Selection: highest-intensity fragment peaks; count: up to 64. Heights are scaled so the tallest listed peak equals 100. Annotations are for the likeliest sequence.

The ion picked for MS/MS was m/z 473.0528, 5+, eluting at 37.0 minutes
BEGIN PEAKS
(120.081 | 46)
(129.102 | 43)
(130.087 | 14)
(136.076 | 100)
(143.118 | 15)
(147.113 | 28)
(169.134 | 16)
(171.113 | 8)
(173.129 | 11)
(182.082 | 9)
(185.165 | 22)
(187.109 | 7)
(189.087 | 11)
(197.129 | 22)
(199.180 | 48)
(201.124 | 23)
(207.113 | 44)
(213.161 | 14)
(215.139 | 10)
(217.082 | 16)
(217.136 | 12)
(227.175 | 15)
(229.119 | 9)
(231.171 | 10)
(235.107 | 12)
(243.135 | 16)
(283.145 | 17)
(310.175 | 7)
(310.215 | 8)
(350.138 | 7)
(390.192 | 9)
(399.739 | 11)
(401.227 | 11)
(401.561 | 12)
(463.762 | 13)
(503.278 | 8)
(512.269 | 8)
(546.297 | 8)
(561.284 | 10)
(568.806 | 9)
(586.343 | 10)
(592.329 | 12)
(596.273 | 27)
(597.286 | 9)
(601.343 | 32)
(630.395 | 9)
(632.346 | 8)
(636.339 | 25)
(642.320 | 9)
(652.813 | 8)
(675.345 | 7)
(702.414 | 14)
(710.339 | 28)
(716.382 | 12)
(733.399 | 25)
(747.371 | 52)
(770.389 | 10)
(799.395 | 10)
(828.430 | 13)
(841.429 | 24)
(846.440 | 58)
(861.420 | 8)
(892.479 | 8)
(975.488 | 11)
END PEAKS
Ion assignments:
147.113 y(1) +K
642.320 y(6)
390.192 y(7)²⁺ +H
892.479 y(8) +L
503.278 y(9)²⁺ +I
601.343 y(11)²⁺ +PV
401.227 y(11)³⁺
733.399 y(21)³⁺
770.389 b(7)
841.429 b(8) +A
129.102 y(1)-H2O
130.087 y(1)-NH3
201.124 y(2)-NH3
592.329 y(11)-H2O²⁺
310.215 int. PVI
136.076 Imm-Y
401.561 y(11)³⁺ M+1
Sequences that fit: {"YVHAVAEAYGVPVILHTDHAAK": 0.90}
Precursor error: -0.0 ppm
Matched intensity: 33%
Bond coverage: 9 of 21
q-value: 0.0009
Observed mass: 2360.228 Da

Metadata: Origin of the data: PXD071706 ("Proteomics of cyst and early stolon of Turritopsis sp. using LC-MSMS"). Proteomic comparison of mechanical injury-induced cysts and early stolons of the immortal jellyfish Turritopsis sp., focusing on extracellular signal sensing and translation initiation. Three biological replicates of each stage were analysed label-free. Conditions of this sample: organism: Turritopsis sp; material: early stolon; treatment: mechanical injury. Proteins were digested with trypsin. Measured on LTQ Orbitrap (HCD).